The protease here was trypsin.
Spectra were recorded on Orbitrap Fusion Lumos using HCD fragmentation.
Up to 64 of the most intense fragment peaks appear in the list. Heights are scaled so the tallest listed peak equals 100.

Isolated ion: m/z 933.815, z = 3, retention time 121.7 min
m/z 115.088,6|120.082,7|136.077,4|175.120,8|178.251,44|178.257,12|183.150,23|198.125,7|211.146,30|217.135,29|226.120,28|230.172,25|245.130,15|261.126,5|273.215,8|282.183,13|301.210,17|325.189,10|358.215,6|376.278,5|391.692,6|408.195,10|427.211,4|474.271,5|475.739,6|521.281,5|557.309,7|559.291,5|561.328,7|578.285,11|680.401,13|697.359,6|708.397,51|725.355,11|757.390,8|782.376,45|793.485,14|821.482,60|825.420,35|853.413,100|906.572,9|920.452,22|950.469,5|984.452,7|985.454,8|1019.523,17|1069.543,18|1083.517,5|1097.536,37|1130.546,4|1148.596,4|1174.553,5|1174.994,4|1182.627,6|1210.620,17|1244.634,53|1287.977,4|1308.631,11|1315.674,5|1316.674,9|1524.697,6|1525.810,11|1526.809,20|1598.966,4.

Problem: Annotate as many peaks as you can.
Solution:
- 175.120: y_1+
- 474.271: y_4+
- 984.452: y_8+
- 1083.517: y_9+
- 1308.631: y_11+
- 578.285: b_3+
- 725.355: b_4+
- 782.376: b_5+
- 853.413: b_6+
- 950.469: b_7+
- 1097.536: b_8+
- 1210.620: b_9+
- 557.309: y_5-CH4SO+
- 757.390: y_7-CH4SO+
- 920.452: y_8-CH4SO+
- 1019.523: y_9-CH4SO+
- 1244.634: y_11-CH4SO+
- 1315.674: y_12-CH4SO+
- 1525.810: y_14-CH4SO+
- 697.359: a_4+
- 825.420: a_6+
- 1069.543: a_8+
- 1182.627: a_9+
- 226.120: internal GAP
- 282.183: internal PLA
- 325.189: internal PQV
- 358.215: internal PFL
- 559.291: internal PQVYA
- 120.082: immonium F
- 136.077: immonium Y
- 230.172: whole tag
- 985.454: y_8+ 13C
- 1316.674: y_12-CH4SO+ 13C
- 1526.809: y_14-CH4SO+ 13C

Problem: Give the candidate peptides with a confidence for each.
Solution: (tmt)-STC(cam)FGAPFLPLAPQVYAEM(ox)LGER
Estimated confidence: 99%
Next best: none

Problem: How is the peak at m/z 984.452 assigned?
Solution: m/z 984.452 is identified as y_8+, representing the last 8 residues (YAEMLGER), charge 1+.